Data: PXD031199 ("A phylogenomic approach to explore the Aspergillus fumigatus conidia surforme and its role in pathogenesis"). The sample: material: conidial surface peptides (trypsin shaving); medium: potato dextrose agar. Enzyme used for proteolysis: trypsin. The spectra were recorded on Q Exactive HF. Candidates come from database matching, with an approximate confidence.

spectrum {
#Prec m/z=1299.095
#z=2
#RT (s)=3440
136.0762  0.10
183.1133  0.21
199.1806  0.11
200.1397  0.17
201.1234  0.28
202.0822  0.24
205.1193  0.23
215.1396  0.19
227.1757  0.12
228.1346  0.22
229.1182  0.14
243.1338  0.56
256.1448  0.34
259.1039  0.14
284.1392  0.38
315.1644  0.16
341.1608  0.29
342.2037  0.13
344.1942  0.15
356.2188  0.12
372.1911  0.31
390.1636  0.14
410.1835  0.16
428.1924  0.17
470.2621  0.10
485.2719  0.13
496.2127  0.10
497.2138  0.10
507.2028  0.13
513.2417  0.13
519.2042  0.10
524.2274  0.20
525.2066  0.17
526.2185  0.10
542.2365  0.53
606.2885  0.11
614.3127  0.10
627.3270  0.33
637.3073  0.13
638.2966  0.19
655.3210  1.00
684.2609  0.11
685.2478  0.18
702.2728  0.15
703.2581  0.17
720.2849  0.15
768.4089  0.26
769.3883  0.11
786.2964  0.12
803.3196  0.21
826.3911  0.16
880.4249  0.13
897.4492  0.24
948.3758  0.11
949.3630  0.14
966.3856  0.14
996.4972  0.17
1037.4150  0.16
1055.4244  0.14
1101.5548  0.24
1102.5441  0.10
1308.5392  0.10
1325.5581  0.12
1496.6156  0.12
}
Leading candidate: TSNSGSGETYAGNVGNPWGSNIIEVS (tentative)
Peak identities: 205.1193 (y2+); 1101.5548 (y10+); 390.1636 (b4+); 720.2849 (b8+); 1055.4244 (b11+); 1325.5581 (b14+); 1496.6156 (b16+); 702.2728 (b8-H2O+); 703.2581 (b8-NH3+); 803.3196 (b9-H2O+); 966.3856 (b10-H2O+); 1037.4150 (b11-H2O+); 1308.5392 (b14-NH3+); 136.0762 (Y immonium)